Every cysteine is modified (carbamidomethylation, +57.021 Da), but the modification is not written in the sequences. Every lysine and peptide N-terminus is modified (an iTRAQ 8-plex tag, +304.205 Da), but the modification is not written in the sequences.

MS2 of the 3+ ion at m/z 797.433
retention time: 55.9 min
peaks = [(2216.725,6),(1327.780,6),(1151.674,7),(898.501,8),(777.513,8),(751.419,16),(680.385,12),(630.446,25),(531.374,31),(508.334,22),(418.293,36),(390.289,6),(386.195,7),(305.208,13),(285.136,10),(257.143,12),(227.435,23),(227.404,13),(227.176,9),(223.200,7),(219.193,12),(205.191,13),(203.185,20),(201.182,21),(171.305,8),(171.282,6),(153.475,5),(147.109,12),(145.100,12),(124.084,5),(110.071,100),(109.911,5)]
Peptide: LLVFSTDAGFHFAGDGK
P(correct): 99%
PTMs: only the fixed ones | Calculated monoisotopic mass: 2389.2892 Da | Intensity explained: 55% | Cleavages seen: 8 of 16 | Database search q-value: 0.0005 | Measured neutral mass: 2389.277 Da
Matched peaks: [(110.07, "imm. H"), (305.21, "tag ion"), (418.29, "b1"), (508.33, "y2"), (531.37, "b2"), (630.45, "b3"), (680.39, "y4"), (751.42, "y5"), (777.51, "b4"), (898.50, "y6")]

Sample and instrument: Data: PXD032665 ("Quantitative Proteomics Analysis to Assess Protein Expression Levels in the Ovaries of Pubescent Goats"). In terms of species, the sample is from Capra hircus. The sample: strain: Anhui white goat; material: ovary; itraq mix: prepubertal and pubertal ovaries. The peptides result from digestion with trypsin. Instrument of acquisition: Q Exactive HF.